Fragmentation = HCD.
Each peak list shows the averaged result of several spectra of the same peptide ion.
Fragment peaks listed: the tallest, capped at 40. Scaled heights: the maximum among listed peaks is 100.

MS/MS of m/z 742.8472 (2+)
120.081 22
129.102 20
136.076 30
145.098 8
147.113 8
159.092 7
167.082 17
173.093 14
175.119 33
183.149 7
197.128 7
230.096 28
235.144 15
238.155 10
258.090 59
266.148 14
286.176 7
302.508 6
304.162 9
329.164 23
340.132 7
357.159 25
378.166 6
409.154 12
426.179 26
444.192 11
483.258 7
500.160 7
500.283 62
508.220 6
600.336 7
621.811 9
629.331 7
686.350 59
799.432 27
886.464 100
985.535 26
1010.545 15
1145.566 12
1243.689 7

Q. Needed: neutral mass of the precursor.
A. 1483.680 Da, the result of (m/z minus 1.00728) times 2.

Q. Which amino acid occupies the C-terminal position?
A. Arginine (R)

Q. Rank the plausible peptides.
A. Q[-17.0265]MPC[+57.0215]VSLGEPVER (prob. 99%)

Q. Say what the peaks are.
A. 175.119 (y1+) | 197.128 (internal-PV) | 230.096 (internal-PC[+57.0215]-CO) | 258.090 (internal-PC[+57.0215]) | 304.162 (y2+) | 340.132 (b3+) | 357.159 (internal-PC[+57.0215]V) | 444.192 (internal-PC[+57.0215]VS) | 483.258 (y4-NH3+) | 500.160 (b4+) | 500.283 (y4+) | 621.811 (y11++) | 629.331 (y5+) | 686.350 (y6+) | 799.432 (y7+) | 886.464 (y8+) | 985.535 (y9+) | 1145.566 (y10+)

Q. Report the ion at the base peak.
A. What appears at m/z 886.464 is y8+, namely the last 8 residues (SLGEPVER), charge 1+.